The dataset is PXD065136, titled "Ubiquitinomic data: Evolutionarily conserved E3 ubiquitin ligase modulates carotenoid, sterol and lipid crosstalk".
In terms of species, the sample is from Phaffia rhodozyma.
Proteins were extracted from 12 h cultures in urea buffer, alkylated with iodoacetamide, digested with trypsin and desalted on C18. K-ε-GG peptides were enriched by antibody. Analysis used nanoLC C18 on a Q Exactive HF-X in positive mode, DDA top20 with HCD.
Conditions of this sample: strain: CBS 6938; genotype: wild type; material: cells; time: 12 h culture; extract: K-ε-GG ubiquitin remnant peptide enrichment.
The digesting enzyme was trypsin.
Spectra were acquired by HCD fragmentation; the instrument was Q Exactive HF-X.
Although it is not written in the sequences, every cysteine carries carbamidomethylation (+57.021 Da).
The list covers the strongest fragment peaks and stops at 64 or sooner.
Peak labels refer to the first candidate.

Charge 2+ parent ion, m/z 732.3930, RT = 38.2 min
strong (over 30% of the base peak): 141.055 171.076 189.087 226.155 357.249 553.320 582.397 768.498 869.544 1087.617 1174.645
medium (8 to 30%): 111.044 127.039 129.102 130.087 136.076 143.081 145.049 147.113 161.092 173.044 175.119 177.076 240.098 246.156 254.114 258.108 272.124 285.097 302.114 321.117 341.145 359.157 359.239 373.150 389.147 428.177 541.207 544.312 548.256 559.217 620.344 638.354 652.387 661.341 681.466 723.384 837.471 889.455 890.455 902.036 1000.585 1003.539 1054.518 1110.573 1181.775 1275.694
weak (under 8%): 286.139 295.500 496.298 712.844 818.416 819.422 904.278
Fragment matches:
y1 147.113
y3 357.249
y5 582.397
y6 681.466
y7 768.498
y8 869.544
y9 1000.585
y10 1087.617
y10++ 544.312
y11 1174.645
y12 1275.694
y12++ 638.354
b2 189.087
y1-H2O 129.102
y1-NH3 130.087
b2-H2O 171.076
b3-H2O 272.124
b4-H2O 359.157
a2 161.092
p-H2O++ 723.384
internal PK 226.155
Proposed peptide: TSTSSMTSVPKPLK (high)
Elemental formula: C62H110N16O22S; Monoisotopic mass: 1462.7701 Da; Mass error: +0.9 ppm; Share of listed intensity explained: 54%